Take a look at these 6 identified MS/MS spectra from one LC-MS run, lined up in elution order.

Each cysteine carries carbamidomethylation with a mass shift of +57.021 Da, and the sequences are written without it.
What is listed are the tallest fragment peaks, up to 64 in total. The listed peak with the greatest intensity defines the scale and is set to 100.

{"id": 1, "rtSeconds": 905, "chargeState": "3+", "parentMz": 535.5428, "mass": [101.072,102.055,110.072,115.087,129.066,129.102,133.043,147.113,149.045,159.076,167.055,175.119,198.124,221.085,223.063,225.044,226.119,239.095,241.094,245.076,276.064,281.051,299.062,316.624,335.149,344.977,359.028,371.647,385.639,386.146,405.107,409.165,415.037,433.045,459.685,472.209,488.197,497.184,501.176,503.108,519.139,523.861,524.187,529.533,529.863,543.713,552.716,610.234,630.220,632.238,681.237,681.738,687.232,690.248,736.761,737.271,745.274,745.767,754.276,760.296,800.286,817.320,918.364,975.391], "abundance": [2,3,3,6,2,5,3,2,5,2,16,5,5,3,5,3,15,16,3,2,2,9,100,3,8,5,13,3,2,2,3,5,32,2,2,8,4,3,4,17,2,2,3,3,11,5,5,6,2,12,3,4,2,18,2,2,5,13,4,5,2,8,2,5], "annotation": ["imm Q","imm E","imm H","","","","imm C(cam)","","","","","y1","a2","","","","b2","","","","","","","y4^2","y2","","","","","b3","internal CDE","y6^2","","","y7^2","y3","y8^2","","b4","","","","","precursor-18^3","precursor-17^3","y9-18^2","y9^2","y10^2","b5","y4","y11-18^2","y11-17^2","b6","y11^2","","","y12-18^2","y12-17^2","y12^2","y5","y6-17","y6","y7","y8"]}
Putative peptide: PQCDEGTGQCHCR (99%)
Error: +8.7 ppm

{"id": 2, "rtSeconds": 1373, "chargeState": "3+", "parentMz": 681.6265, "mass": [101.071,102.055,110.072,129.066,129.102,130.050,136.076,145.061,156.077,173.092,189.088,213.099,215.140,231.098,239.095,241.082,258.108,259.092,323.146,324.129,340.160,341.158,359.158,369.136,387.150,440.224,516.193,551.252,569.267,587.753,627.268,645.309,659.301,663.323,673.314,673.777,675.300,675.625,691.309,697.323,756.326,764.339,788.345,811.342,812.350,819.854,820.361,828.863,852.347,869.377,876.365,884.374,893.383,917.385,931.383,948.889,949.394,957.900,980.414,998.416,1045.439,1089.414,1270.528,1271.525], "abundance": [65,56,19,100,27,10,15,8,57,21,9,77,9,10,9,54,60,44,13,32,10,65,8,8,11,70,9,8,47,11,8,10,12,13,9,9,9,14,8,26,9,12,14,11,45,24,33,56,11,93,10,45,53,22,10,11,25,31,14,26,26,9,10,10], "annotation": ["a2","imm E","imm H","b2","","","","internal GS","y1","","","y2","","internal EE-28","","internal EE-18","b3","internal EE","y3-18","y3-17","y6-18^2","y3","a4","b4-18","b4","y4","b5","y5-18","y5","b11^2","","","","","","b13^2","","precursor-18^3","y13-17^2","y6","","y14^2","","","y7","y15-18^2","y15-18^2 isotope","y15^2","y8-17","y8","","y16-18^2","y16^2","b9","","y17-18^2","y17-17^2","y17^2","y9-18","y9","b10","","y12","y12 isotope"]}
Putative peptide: GAEEEEKGSQEGDQEVQGH (99%)
Error: +5.7 ppm

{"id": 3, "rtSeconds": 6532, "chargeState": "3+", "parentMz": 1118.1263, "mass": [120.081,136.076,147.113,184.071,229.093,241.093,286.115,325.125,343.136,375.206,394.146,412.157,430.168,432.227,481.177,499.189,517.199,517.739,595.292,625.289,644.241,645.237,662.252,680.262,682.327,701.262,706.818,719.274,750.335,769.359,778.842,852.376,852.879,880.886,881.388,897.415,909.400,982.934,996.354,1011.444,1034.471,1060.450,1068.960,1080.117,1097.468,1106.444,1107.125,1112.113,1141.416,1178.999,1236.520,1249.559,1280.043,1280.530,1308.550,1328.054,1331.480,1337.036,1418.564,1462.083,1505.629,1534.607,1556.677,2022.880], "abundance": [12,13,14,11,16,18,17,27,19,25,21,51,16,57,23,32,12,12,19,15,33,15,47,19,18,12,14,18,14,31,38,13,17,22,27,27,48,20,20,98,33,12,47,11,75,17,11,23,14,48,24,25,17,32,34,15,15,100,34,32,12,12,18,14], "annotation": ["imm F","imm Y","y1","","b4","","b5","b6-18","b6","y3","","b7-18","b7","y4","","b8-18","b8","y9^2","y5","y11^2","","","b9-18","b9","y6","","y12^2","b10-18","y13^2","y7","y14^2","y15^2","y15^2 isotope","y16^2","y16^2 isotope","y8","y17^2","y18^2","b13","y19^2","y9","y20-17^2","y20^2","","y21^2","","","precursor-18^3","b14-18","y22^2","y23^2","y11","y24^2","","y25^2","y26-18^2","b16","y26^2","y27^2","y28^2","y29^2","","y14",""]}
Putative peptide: GGGGGGSSYGGSDYGN[+0.9840]GFGGFGSYSQHQSSYGPMK (99%)
Error: +4.0 ppm

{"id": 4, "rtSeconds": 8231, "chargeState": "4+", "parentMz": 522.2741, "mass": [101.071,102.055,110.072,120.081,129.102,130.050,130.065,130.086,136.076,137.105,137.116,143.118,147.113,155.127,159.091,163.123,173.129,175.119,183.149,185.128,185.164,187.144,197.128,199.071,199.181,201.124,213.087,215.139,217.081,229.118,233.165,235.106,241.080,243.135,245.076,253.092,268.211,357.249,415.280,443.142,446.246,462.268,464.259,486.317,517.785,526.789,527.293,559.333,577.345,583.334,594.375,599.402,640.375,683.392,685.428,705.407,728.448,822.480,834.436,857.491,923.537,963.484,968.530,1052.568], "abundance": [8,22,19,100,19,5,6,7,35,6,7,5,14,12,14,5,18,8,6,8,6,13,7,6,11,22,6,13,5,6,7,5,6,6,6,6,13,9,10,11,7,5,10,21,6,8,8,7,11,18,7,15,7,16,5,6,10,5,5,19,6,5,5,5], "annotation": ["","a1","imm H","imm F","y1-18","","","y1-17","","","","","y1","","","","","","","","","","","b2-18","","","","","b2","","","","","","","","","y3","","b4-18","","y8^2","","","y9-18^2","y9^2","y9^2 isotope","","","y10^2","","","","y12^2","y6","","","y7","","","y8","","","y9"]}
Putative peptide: ESEDLFSLIETHEAKPLK (99%)
Error: +2.1 ppm

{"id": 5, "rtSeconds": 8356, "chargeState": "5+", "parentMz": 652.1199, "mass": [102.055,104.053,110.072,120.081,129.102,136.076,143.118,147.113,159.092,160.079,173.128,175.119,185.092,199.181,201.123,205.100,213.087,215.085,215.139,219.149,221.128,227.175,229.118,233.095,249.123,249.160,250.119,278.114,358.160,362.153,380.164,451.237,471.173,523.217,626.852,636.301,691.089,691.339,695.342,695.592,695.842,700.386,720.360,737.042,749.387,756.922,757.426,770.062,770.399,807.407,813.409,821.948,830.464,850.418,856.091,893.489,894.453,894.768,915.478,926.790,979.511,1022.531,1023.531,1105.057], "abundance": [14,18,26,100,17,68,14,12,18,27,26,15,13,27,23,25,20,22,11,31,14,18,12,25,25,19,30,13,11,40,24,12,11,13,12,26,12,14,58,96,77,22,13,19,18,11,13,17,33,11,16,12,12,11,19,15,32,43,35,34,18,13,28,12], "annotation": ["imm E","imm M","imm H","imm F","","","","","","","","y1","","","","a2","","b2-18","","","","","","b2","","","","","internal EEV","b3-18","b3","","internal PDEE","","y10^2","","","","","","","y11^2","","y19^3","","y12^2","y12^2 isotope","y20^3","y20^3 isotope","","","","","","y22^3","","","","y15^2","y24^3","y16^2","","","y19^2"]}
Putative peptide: MTFVPDEEVGGHQGMELFVQRPEFHALR (90%)
Error: +1.1 ppm

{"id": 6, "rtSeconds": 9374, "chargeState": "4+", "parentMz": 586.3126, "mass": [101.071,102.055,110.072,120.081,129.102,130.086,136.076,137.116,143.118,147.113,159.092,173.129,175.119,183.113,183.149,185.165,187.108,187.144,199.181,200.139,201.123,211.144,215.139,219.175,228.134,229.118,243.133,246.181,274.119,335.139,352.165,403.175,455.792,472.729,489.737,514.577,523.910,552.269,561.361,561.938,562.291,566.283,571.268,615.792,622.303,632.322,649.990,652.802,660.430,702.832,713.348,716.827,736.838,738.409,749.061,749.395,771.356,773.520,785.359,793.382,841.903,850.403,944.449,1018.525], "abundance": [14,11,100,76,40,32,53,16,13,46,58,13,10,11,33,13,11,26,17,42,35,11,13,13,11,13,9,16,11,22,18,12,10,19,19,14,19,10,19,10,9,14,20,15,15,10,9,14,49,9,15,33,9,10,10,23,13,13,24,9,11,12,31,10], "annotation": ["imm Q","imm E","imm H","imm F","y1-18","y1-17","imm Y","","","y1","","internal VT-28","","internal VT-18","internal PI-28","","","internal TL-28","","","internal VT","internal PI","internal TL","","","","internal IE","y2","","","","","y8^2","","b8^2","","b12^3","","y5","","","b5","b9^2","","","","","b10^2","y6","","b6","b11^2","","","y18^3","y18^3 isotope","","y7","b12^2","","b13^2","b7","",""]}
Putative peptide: PPIEEFHQYYQHIVTTLVK (99%)
Error: +4.5 ppm

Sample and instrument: The sample was taken from Homo sapiens. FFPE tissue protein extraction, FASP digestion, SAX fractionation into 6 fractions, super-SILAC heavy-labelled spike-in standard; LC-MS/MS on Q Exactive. Experimental condition: material: prostate tissue, FFPE radical prostatectomy; extract: whole cell protein extract, FASP digest; method: super-SILAC spike-in, SAX fractionation, Q Exactive. The method of fragmentation was HCD.